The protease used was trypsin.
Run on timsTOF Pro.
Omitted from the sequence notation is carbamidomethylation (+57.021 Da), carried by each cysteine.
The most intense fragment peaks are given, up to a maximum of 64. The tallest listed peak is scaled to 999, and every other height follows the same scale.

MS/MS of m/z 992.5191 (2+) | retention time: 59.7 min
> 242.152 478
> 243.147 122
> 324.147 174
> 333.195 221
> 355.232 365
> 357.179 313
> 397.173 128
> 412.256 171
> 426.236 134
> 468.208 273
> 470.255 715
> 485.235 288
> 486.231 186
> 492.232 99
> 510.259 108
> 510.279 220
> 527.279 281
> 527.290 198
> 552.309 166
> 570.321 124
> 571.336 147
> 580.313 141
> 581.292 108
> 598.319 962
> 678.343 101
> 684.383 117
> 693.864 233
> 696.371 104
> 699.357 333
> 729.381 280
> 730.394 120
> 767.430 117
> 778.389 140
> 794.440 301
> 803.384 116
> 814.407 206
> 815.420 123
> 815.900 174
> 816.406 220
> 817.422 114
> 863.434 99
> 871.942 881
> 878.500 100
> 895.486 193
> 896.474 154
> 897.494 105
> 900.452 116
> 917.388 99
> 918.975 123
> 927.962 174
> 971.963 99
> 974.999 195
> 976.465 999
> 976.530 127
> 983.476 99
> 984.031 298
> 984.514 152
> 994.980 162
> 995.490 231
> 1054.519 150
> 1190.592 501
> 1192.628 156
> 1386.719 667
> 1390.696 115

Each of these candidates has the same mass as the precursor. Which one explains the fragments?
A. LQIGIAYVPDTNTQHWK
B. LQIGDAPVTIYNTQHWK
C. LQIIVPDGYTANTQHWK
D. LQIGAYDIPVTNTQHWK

(B)
b and y ions matched: 10 for A, 16 for B, 9 for C and 10 for D.

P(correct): 0.99
Fragment annotation:
333.195: y2
470.255: y3
699.357: y5
976.465: y7
1190.592: y9
693.864: y11^2
729.381: y12^2
871.942: y15^2
242.152: b2
355.232: b3
412.256: b4
527.279: b5
598.319: b6
794.440: b8
895.486: b9
1386.719: b13
778.389: y13-17^2
863.434: y15-17^2
510.259: b5-17
580.313: b6-18
581.292: b6-17
678.343: b7-17
817.422: b15-18^2
570.321: a6
324.147: internal-HW
357.179: internal-IGDA